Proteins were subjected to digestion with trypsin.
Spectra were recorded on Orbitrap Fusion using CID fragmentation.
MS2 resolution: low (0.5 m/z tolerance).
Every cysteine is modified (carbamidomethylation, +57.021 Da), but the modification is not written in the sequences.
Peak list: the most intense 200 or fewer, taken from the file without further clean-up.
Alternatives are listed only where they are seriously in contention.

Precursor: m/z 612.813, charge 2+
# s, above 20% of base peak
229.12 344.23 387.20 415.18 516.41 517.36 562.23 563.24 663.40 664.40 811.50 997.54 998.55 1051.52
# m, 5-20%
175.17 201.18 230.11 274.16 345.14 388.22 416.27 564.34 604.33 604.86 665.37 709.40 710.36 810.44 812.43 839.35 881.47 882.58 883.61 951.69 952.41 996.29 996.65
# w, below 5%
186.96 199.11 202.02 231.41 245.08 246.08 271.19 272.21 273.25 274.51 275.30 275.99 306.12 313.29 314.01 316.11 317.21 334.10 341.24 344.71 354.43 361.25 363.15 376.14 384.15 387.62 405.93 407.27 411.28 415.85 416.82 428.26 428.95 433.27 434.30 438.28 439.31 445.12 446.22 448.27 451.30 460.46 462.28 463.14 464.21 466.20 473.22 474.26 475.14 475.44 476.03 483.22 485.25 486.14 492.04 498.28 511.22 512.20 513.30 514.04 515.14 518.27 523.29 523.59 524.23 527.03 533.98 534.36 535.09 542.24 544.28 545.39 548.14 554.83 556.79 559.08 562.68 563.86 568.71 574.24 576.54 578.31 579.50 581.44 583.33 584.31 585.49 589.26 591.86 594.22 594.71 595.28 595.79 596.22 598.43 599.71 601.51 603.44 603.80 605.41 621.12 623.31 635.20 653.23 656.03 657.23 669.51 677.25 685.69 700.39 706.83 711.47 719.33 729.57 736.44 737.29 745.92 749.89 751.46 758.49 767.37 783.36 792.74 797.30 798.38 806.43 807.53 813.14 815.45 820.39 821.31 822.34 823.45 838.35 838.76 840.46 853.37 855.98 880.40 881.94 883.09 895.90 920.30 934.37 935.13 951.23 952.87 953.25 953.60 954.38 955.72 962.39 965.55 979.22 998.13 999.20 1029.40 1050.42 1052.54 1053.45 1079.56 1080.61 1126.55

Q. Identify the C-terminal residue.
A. That is arginine (R).

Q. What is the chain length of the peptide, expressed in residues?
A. 10 residues in total.

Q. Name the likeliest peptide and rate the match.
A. VEDAFFELVR, 0.99

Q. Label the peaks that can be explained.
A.
y1: 175.17
a2: 201.18
b2: 229.12
y2: 274.16
b3: 344.23
y3 or a4: 387.20
b4: 415.18
y4: 516.41
b5-H2O: 544.28
b5: 562.23
y5: 663.40
b6: 709.40
y6: 810.44
b7: 838.35
y7: 881.47
y8: 996.65
b9: 1050.42

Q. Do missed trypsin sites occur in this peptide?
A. None.

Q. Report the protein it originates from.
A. Uncharacterized protein (AB1Y20_005137, A0AB34J6E0), residues 153 to 162.

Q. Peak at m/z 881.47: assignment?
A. You are looking at y7 at m/z 881.47, which corresponds to the last 7 residues (AFFELVR), charge 1+.

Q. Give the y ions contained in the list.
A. y1, y2, y4, y5, y6, y7 and y8.